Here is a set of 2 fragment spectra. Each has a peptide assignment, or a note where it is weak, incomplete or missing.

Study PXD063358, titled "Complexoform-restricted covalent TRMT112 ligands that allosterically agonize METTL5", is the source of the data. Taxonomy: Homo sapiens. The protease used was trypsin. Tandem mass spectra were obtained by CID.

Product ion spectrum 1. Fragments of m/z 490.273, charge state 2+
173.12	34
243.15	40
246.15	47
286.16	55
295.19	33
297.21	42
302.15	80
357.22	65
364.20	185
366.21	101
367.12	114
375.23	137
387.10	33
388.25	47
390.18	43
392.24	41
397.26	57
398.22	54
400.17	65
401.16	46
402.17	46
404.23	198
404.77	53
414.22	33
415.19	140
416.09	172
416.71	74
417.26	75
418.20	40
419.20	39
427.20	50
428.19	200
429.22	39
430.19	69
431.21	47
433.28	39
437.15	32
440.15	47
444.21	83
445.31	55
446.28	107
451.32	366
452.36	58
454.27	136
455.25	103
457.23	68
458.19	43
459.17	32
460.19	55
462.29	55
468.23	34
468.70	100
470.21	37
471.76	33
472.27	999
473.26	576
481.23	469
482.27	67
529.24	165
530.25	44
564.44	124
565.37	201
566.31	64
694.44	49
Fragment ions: no ion series assigned
Putative peptide: not identified

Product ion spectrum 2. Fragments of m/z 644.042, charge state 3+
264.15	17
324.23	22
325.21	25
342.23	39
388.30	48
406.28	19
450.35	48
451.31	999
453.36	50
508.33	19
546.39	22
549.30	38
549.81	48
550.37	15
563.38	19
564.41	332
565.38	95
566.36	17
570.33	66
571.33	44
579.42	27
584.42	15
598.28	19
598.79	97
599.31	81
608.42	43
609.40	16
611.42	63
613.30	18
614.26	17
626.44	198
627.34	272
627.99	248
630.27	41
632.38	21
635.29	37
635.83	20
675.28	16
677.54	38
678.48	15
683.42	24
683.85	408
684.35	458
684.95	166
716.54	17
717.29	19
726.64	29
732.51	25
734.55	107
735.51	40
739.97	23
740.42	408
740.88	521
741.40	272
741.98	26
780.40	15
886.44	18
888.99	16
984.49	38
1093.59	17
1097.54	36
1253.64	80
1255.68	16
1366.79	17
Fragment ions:
y1: 451.31
y2: 564.41
b13: 1253.64
b6: 630.27
b10: 984.49
b11: 1097.54
y2-H2O: 546.39
b7: 717.29
y8-NH3²⁺: 550.37
Putative peptide: NAGNC(cam)LSPAVIVGLLK(tmtpro)
Probability correct: 75%
Other contenders: anything else [25%]